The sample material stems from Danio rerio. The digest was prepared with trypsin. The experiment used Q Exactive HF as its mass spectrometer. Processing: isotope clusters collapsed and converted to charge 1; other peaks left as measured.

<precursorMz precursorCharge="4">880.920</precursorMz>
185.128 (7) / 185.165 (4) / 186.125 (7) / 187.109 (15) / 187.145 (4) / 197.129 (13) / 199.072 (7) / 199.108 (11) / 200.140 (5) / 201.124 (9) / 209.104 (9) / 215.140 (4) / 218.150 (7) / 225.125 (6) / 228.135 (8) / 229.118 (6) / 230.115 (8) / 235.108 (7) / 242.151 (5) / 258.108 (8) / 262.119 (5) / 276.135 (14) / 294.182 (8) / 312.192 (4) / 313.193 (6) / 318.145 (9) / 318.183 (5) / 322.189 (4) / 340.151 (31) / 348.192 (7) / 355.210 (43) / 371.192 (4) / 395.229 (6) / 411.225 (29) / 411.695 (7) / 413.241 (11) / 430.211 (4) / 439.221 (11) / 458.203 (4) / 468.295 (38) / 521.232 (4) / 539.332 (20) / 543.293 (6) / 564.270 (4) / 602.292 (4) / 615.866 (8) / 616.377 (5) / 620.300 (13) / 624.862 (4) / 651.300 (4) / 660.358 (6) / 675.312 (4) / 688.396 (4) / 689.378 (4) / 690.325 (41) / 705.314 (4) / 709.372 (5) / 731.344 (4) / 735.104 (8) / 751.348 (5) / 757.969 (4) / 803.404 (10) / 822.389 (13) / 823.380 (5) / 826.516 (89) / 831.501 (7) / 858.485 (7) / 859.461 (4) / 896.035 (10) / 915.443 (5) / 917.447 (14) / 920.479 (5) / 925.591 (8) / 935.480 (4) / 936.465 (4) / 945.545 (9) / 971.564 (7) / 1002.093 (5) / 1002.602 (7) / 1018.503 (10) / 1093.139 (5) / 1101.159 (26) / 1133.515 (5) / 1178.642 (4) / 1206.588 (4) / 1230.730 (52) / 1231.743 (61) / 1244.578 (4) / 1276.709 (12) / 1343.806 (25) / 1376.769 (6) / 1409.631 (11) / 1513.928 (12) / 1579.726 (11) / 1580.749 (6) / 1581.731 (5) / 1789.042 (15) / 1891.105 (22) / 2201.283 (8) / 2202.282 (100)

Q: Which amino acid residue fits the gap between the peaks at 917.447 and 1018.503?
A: The gap amounts to 101.056; the matching residue is threonine (T) at residue mass 101.048.

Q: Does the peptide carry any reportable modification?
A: Yes, report trioxidation on C27.

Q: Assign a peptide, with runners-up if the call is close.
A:
#1 FQSSAVMALQESSEAYLVGLFEDTNLC(+47.98)AIHAK [fairly confident]

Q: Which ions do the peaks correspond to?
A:
- 200.140: y2-H2O
- 201.124: y2-NH3
- 218.150: y2
- 276.135: b2
- 318.183: int GLF
- 322.189: int AIH
- 348.192: int AYL
- 355.210: y3
- 371.192: int LQE
- 468.295: y4
- 521.232: b5
- 539.332: y5
- 602.292: b6-H2O
- 620.300: b6
- 690.325: y6
- 705.314: y12^2+
- 751.348: b7
- 803.404: y7
- 822.389: b8
- 917.447: y8
- 935.480: b9
- 1018.503: y9
- 1133.515: y10
- 1244.578: y11-H2O
- 1409.631: y12
- 1579.726: y14